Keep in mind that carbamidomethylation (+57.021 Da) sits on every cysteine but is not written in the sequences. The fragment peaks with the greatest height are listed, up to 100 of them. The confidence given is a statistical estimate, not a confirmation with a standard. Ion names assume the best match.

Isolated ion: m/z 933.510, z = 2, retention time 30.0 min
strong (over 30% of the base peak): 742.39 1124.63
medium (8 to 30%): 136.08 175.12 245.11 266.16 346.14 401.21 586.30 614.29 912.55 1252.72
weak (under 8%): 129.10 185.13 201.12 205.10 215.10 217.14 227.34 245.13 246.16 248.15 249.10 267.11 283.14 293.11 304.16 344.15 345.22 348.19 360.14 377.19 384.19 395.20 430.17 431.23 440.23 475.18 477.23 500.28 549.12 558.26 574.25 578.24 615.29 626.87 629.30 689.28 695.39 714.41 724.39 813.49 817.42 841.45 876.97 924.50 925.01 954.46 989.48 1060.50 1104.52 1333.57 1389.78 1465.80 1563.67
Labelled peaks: 136.08 = immonium Y, 175.12 = y1, 185.13 = b2, 201.12 = int VT, 215.10 = int DV, 249.10 = int EH-H2O, 266.16 = int HK, 267.11 = int EH, 293.11 = int YE, 304.16 = y2, 348.19 = b3, 377.19 = int EHK-H2O, 384.19 = y3-NH3, 395.20 = int EHK, 401.21 = y3, 430.17 = int YEH, 477.23 = b4, 500.28 = y4, 586.30 = a5, 614.29 = b5, 626.87 = y11++, 695.39 = y12++, 714.41 = y6, 724.39 = b6-H2O, 742.39 = b6, 813.49 = y7, 841.45 = y14++, 876.97 = y15++, 912.55 = y8, 924.50 = precursor-H2O++, 925.01 = precursor-NH3++, 954.46 = b8, 1124.63 = y10, 1252.72 = y11, 1389.78 = y12, 1465.80 = b13
Top candidate: LAYEHKPDVVTLVPER, toss-up, 50%; alternatively IAYEHKPDVVTLVPER, toss-up, 50%
Precursor neutral mass: 1865.005 Da

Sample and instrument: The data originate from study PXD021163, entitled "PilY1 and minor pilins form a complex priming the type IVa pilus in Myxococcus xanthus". Sample organism: Myxococcus xanthus DK 1622. Recorded for this sample: strain: DK1622 derivative. Proteolysis was carried out with trypsin. For these measurements the instrument was Q Exactive.